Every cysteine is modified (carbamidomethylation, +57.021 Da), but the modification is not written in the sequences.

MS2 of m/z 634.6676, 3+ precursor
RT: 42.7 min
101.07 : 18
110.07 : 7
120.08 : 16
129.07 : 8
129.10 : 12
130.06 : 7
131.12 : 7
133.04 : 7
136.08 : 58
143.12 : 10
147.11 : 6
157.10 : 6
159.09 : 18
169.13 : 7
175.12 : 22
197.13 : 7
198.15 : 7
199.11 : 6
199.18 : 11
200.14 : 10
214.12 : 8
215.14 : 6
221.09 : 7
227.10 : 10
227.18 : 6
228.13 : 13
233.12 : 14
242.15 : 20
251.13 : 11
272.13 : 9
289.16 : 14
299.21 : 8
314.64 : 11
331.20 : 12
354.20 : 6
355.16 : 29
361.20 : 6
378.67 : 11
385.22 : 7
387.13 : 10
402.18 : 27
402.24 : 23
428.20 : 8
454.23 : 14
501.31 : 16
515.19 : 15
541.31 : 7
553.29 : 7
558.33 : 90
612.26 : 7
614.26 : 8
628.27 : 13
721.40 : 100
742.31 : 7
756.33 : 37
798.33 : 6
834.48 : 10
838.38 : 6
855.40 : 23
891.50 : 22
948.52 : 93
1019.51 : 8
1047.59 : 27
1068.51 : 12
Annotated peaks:
721.40  y6
948.52  y9
558.33  y5
136.08  imm Y
756.33  b6
355.16  internal PEQ
402.18  b3
1047.59  y10
855.40  b7
402.24  y3
891.50  y8
175.12  y1
242.15  b2
101.07  imm Q
501.31  y4
515.19  internal QCPE
454.23  internal PEQV
289.16  y2
628.27  b5
228.13  internal QV
129.10  internal VG-CO
1068.51  b10
227.10  internal PE
200.14  internal QV-CO
387.13  internal CPE
834.48  y7
272.13  y2-NH3
214.12  internal VGG
221.09  internal YG
553.29  internal PEQVV
133.04  imm C(cam)
385.22  y3-NH3
541.31  y5-NH3
361.20  y6 2+
199.11  internal PE-CO
157.10  internal VG
838.38  b7-NH3
Interpretation: IQCPEQVVGGIYGVLNR
Probability correct: 99%
Modified residues: only the fixed ones
Calculated mass: 1900.9829 Da
Error: -1.0 ppm
Share of listed intensity explained: 77%
Protein: Elongation factor 2 (EEF2, P13639)
Location: 749-765

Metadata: Sampled organism(s): Homo sapiens. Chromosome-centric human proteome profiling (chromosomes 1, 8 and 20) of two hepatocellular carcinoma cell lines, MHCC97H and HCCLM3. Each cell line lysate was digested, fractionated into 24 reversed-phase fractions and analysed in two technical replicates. The sample: run type: fraction series; strain: MHCC97H; material: cells; health: hepatocellular carcinoma; method: Q Exactive, data-dependent LC-MS/MS. These are HCD spectra.